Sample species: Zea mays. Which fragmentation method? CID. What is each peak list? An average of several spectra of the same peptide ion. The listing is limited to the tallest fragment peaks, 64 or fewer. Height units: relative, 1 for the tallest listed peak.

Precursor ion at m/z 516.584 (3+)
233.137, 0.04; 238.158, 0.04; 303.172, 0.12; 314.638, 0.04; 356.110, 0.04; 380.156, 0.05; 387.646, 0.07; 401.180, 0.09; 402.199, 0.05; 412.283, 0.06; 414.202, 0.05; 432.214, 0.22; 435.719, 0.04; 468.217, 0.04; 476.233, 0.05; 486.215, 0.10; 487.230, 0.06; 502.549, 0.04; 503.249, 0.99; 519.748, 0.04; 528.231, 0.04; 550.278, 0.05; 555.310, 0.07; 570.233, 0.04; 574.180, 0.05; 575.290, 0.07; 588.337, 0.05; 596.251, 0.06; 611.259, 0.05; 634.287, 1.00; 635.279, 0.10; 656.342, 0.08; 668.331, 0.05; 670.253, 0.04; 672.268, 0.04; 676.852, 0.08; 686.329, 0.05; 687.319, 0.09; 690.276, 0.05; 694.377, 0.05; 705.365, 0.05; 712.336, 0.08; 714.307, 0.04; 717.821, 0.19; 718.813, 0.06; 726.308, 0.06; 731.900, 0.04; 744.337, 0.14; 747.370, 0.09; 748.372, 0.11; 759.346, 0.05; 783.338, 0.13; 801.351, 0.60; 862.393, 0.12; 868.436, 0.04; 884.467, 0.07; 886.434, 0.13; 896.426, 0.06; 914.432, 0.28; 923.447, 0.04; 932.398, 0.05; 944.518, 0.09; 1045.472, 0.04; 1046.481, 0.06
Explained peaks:
303.172,y2
401.180,b7++
414.202,y3-H2O
432.214,y3
503.249,y4
634.287,y5
635.279,y5 iso1
686.329,b6
717.821,y12++
747.370,y6
783.338,b7-H2O
801.351,b7
862.393,y7
886.434,a8
896.426,b8-H2O
914.432,b8
1045.472,b9
Ranking:
  IGKEEEDLMAEQR [very high, 99%]
Monoisotopic mass: 1546.7297 Da
Intensity explained: 61%
Order not fixed by the main ion series: G2-E6, Q12-R13